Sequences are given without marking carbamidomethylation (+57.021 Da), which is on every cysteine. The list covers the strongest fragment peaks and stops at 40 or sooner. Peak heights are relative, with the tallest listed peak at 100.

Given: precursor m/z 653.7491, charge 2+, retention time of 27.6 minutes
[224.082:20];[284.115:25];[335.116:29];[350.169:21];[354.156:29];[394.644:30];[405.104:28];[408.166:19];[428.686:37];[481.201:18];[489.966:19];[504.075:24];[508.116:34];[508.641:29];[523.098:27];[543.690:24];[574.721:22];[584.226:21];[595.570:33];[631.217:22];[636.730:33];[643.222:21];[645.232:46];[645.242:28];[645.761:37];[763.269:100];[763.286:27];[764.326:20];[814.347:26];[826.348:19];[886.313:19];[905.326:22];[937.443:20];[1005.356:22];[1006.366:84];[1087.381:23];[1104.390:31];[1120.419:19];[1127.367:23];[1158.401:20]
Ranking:
- WNGWGY[+79.9663]NDSK - 80%
- WNGWGYNDS[+79.9663]K - 10%
Peak identities, assuming the first:
  763.269 y6
  1006.366 y8
  1120.419 y9
  584.226 b5-NH3
  645.232 p-NH3++

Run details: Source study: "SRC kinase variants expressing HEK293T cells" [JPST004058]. Taxon: Homo sapiens. Conditions of this sample: strain: HEK293T; material: cell lysate; extract: TiO2 phosphopeptide enrichment. The digestion used trypsin.